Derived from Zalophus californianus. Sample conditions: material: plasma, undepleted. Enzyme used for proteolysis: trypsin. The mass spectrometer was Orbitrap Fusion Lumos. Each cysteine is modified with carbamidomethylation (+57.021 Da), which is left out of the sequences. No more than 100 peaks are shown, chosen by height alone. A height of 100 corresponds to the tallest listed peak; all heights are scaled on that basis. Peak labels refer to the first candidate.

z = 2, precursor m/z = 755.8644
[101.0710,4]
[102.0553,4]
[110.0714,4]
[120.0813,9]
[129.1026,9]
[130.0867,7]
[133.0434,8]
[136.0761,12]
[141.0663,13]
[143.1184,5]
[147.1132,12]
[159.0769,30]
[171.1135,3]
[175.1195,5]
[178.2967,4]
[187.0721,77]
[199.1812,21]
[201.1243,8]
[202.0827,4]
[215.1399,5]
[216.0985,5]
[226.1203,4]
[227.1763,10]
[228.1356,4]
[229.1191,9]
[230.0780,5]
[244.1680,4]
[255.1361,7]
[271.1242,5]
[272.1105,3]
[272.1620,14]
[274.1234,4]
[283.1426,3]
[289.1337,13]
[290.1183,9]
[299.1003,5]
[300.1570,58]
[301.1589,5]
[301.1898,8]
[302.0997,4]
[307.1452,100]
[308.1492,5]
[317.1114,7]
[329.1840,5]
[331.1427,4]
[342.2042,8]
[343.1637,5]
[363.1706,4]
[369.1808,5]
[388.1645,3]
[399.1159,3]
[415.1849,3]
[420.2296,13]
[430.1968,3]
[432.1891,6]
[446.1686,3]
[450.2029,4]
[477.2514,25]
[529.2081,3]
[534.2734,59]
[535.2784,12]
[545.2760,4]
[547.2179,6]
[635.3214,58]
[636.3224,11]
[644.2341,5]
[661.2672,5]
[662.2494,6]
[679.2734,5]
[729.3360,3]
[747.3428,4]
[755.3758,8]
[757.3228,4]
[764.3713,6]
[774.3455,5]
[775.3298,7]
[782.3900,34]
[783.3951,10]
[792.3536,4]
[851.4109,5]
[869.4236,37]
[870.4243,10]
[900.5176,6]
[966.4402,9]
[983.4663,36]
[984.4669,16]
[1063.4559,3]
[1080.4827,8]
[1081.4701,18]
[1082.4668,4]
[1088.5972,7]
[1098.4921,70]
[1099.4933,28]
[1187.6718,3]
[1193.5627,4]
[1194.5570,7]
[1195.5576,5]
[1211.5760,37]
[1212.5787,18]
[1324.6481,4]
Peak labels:
- 147.1132: y1+
- 307.1452: y2+
- 420.2296: y3+
- 477.2514: y4+
- 534.2734: y5+
- 635.3214: y6+
- 782.3900: y7+
- 869.4236: y8+
- 983.4663: y9+
- 1098.4921: y10+
- 1211.5760: y11+
- 187.0721: b2+
- 300.1570: b3+
- 129.1026: y1-H2O+
- 130.0867: y1-NH3+
- 289.1337: y2-H2O+
- 290.1183: y2-NH3+
- 851.4109: y8-H2O+
- 966.4402: y9-NH3+
- 1080.4827: y10-H2O+
- 1081.4701: y10-NH3+
- 1193.5627: y11-H2O+
- 1194.5570: y11-NH3+
- 159.0769: a2+
- 272.1620: a3+
- 143.1184: internal GI-CO
- 171.1135: internal GI
- 199.1812: internal IL-CO
- 201.1243: internal LD-CO
- 202.0827: internal NS
- 216.0985: internal TGG
- 227.1763: internal IL
- 228.1356: internal GGI
- 229.1191: internal LD
- 230.0780: internal DN
- 274.1234: internal IC
- 299.1003: internal DNS-H2O
- 317.1114: internal DNS
- 329.1840: internal TGGI
- 331.1427: internal GIC
- 342.2042: internal ILD
- 343.1637: internal LDN
- 363.1706: internal FTGG
- 388.1645: internal GGIC
- 430.1968: internal LDNS
- 450.2029: internal NSFT
- 102.0553: E immonium
- 120.0813: F immonium
- 133.0434: C(cam) immonium
- 301.1589: b3+ 13C
- 308.1492: y2+ 13C
- 535.2784: y5+ 13C
- 636.3224: y6+ 13C
- 783.3951: y7+ 13C
- 870.4243: y8+ 13C
- 984.4669: y9+ 13C
- 1082.4668: y10-NH3+ 13C
- 1099.4933: y10+ 13C
- 1195.5576: y11-NH3+ 13C
- 1212.5787: y11+ 13C
Peptide: GEILDNSFTGGICK 0.99
Mods: only the fixed ones
Formula: C64H103N17O23S
Calculated mass: 1509.7133 Da
Matched intensity: 84%
Backbone bonds with an ion: 12 of 13
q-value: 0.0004
Protein match: Complement component C6 (C6, A0A6J2DYP0)
Taxon: Zalophus californianus
Precursor neutral mass: 1509.714 Da